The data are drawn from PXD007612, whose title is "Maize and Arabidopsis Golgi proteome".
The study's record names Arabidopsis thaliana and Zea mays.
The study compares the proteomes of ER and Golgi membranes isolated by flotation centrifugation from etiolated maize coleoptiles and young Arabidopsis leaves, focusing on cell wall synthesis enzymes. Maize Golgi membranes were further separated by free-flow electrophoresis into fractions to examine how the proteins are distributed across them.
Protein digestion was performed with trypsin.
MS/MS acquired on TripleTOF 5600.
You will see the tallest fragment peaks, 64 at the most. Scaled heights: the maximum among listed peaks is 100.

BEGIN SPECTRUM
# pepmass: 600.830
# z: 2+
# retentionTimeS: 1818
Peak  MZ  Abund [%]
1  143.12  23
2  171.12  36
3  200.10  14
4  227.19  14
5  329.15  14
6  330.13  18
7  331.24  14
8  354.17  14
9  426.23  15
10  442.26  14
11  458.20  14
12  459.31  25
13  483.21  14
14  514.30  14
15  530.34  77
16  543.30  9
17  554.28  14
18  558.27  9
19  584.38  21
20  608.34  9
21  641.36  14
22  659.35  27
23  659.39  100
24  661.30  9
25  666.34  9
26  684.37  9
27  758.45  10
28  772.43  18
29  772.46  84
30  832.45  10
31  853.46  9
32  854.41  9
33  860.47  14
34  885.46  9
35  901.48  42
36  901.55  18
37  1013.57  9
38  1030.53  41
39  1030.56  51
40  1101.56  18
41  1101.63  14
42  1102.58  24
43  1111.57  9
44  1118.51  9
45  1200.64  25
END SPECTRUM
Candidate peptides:
1. VAEEIEAQLAK (99%)
Modified residues: none; Formula: C52H89N13O19; Intensity explained: 57%; Backbone bonds with an ion: 8 of 10; Neutral mass: 1199.645 Da; Order not fixed by the main ion series: L9-K11
Annotation: 659.39 (y6), 772.46 (y7), 530.34 (y5), 901.48 (y8), 1030.53 (y9), 171.12 (b2), 459.31 (y4), 1102.58 (y10+i), 143.12 (a2), 1101.56 (y10), 330.13 (internal-AEE), 329.15 (internal-EAQ), 641.36 (y6-18), 200.10 (internal-AQ), 331.24 (y3), 442.26 (y4-17)